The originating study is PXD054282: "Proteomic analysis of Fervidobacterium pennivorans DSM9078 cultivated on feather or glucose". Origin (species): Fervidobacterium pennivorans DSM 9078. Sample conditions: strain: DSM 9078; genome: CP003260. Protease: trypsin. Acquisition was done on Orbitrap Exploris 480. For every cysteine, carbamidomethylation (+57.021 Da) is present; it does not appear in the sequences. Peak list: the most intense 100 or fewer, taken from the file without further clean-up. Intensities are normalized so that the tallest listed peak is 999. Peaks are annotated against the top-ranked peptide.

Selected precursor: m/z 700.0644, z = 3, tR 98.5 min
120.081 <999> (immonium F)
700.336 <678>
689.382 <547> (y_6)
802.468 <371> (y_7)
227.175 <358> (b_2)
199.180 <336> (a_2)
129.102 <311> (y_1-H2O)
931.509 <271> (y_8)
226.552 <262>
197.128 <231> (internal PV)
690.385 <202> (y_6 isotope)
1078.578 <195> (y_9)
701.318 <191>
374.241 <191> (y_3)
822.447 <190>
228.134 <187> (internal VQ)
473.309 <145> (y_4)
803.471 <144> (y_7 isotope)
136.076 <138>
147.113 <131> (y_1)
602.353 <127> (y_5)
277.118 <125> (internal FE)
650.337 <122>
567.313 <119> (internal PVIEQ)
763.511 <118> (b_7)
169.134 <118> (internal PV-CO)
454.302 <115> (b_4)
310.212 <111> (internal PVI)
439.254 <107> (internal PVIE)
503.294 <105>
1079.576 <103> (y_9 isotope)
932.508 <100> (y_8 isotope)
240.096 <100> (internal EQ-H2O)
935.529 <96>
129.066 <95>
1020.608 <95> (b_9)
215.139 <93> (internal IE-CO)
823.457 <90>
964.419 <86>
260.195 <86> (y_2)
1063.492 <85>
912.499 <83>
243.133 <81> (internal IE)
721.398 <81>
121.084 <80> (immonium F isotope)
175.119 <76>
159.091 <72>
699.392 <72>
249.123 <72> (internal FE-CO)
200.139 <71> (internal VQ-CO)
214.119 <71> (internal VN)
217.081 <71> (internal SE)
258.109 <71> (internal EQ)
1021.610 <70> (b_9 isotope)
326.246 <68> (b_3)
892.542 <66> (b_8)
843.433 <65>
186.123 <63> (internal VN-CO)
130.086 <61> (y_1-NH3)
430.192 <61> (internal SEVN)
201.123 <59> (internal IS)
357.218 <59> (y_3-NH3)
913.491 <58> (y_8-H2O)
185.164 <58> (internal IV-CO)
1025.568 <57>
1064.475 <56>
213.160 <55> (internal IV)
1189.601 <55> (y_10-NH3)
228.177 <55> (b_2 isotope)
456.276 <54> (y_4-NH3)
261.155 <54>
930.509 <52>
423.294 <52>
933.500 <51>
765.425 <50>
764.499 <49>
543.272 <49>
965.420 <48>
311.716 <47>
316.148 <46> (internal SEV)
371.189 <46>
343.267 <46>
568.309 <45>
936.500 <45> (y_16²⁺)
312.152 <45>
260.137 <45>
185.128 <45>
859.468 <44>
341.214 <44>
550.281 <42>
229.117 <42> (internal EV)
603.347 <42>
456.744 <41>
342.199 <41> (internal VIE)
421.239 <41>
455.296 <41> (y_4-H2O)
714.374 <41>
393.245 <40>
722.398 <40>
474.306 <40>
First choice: LIVQPVIEQFEISEVNLK
Match probability: 0.99
Modified residues: none
Elemental formula: C97H160N22O29
Calculated mass: 2097.1722 Da
Precursor error: -0.4 ppm
Bonds covered: 14 of 17
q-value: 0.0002
Source protein: Uncharacterized protein (Ferpe_1912, H9UEL8)
Species: Fervidobacterium pennivorans
Observed mass: 2097.171 Da